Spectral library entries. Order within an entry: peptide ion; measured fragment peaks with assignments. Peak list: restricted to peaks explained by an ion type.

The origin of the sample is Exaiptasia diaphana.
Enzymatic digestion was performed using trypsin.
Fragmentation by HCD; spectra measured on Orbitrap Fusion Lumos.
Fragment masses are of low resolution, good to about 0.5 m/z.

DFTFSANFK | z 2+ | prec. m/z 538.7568
120.1: 472 <imm F>
147.1: 168 <y1>
235.1: 1000 <a2>
263.1: 259 <b2>
294.2: 136 <y2>
346.1: 147 <b3-H2O>
364.1: 106 <b3>
391.1: 95 <y3-NH3>
408.1: 170 <y3>
479.3: 125 <y4>
493.2: 76 <b4-H2O>
566.2: 399 <y5>
567.2: 196 <y5 M+1>
713.3: 403 <y6>
714.3: 163 <y6 M+1>
814.3: 499 <y7>
815.3: 267 <y7 M+1>
Certainty: firm

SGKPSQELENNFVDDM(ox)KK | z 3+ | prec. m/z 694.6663
120.1: 130 <imm F>
127.1: 176 <b2-H2O>
129.1: 532 <y1-H2O>
147.1: 148 <y1>
257.1: 1000 <y2-H2O>
357.9: 109 <b7++>
414.2: 101 <b8++>
537.2: 115 <y4>
585.2: 97 <b6>
652.2: 147 <y5>
714.2: 133 <b7>
751.2: 172 <y6>
752.3: 90 <y6 M+1>
827.4: 103 <b8>
898.3: 127 <y7>
905.5: 177 <y15++>
Certainty: firm

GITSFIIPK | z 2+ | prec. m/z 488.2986
120.1: 222 <imm F>
129.1: 180 <y1-H2O>
143.1: 1000 <a2>
147.1: 120 <y1>
171.1: 259 <b2>
226.1: 127 <y2-H2O>
244.1: 646 <y2 or a3>
272.2: 67 <b3>
341.1: 63 <b4-H2O>
357.2: 148 <y3>
470.2: 184 <y4>
479.4: 105 <p-H2O++>
601.3: 84 <b6-H2O>
617.4: 132 <y5>
704.3: 147 <y6>
705.3: 75 <y6 M+1>
805.4: 345 <y7>
806.4: 232 <y7 M+1>
Certainty: firm

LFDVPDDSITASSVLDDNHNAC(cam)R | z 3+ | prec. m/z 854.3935
120.0: 447 <imm F>
175.1: 305 <y1>
233.1: 507 <a2>
261.1: 255 <b2>
376.2: 1000 <b3>
386.1: 217 <y6++>
447.2: 225 <a4>
501.1: 381 <y8++>
572.2: 837 <b5>
607.2: 325 <y10++>
771.4: 228 <y6>
780.5: 271 <y14++>
784.4: 241 <b7-H2O>
838.6: 264 <b16++>
880.5: 223 <y16++>
886.3: 239 <y7>
938.2: 238 <y17++>
1002.4: 280 <b9>
1044.0: 804 <y19++>
1114.4: 306 <y9>
Certainty: firm

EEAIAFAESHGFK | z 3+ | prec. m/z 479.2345
120.1: 1000 <imm F>
129.1: 776 <y1-H2O>
147.1: 378 <y1>
241.0: 154 <b2-H2O>
322.3: 186 <b6-H2O++>
331.2: 163 <b6++>
351.1: 162 <y3>
388.3: 217 <y7++>
461.5: 340 <y8++>
470.3: 159 <y4-H2O>
488.4: 152 <y4 or y9-H2O++>
497.4: 315 <y9++>
558.2: 219 <y5-NH3>
575.2: 238 <y5>
704.3: 212 <y6>
775.3: 517 <y7>
776.3: 280 <y7 M+1>
922.3: 176 <y8>
993.4: 176 <y9>
Certainty: firm